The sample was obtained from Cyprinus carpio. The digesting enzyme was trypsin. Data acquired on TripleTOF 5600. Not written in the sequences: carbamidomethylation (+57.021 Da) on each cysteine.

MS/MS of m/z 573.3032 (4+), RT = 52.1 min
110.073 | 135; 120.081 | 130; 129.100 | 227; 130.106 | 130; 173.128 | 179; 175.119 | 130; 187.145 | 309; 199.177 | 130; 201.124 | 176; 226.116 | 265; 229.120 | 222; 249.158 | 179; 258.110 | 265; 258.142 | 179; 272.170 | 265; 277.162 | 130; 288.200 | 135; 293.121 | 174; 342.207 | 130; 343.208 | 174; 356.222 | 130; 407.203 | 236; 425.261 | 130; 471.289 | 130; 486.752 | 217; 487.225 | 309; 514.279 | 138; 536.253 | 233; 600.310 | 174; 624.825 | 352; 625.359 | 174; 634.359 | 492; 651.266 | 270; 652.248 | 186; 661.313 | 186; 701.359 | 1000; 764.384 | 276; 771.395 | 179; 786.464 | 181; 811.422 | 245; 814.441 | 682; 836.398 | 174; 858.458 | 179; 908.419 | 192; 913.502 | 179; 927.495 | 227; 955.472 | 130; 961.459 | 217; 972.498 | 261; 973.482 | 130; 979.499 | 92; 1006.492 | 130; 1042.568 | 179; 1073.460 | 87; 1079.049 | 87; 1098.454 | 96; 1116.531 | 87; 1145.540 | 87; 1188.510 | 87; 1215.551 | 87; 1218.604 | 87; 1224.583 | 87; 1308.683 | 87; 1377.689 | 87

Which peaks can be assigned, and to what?
175.119 y1+ +R; 272.170 y2+ +P; 343.208 y3+ +A; 634.359 y5+ +YK; 858.458 y7+ +SH; 972.498 y8+ +N; 486.752 y8++; 624.825 y10++ +YI; 1377.689 y11+ +E; 701.359 b6+; 814.441 b7+ +L; 913.502 b8+ +V; 1042.568 b9+ +E; 955.472 y8-NH3+; 979.499 y16-NH3++; 187.145 a2+; 487.225 internal TRND; 110.073 Imm-H

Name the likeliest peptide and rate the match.
TLTRNDLVEYINSHYKAPR
Conf.: very strong, 99%
Also possible: none close